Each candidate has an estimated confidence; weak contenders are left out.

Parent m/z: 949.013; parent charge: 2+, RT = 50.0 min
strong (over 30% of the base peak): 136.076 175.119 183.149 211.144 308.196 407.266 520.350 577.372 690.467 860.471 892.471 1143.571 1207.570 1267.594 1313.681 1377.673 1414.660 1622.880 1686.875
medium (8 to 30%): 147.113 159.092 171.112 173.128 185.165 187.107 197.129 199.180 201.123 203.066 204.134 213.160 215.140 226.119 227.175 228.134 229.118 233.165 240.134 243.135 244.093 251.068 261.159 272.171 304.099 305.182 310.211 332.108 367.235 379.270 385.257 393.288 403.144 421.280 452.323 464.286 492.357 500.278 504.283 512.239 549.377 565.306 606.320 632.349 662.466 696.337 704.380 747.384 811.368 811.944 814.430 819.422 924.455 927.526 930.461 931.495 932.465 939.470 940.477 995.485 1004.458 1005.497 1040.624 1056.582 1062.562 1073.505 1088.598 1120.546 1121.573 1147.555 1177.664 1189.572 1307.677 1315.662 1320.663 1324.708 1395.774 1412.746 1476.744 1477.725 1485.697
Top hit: LPPLVGLPDALDMM[Oxidation]LTGK
Certainty: 0.85
Other contenders: LPPLVGLPDALDM[Oxidation]MLTGK (0.15)
Mods: oxidation on M14; Monoisotopic mass: 1896.0100 Da; Intensity explained: 54%; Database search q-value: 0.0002; Order taken from the database: P8-D9, M14-L15
Peak labels under the best match: {"y1": 147.113, "y2": 204.134, "y3": 305.182, "y5": 565.306, "y6": 696.337, "y7": 811.368, "y8": 924.455, "y9": 995.485, "y11": 1207.570, "y12": 1320.663, "y13": 1377.673, "y14": 1476.744, "y16": 1686.875, "y17++": 892.471, "b2": 211.144, "b3": 308.196, "b4": 421.280, "b5": 520.350, "b6": 577.372, "y2-NH3": 187.107, "y6-CH4SO": 632.349, "y9-CH4SO": 931.495, "y11-CH4SO": 1143.571, "y11-H2O": 1189.572, "y13-CH4SO": 1313.681, "y14-CH4SO": 1412.746, "y16-CH4SO": 1622.880, "y17-CH4SO++": 860.471, "a2": 183.149, "a4": 393.288, "a5": 492.357, "a6": 549.377, "internal-PLV": 310.211, "internal-PLVG": 367.235, "internal-PPLV": 407.266, "internal-PPLVG": 464.286, "internal-PDALD": 512.239}

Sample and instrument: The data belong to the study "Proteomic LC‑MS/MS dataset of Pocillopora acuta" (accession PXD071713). Sample origin: Pocillopora acuta. Pools of 10 larvae extracted with TFA and neutralised with Tris, reduced (TCEP), alkylated (chloroacetamide), trypsin-digested and C18-desalted. NanoLC on CSH C18 with a 45 min gradient, Q Exactive HF, positive ESI, Top20 DDA. Conditions of this sample: material: whole larvae (pool of 10); time: stage 4 settler. Proteins were cut into peptides with trypsin. The instrument was Q Exactive HF, and the fragmentation method was HCD.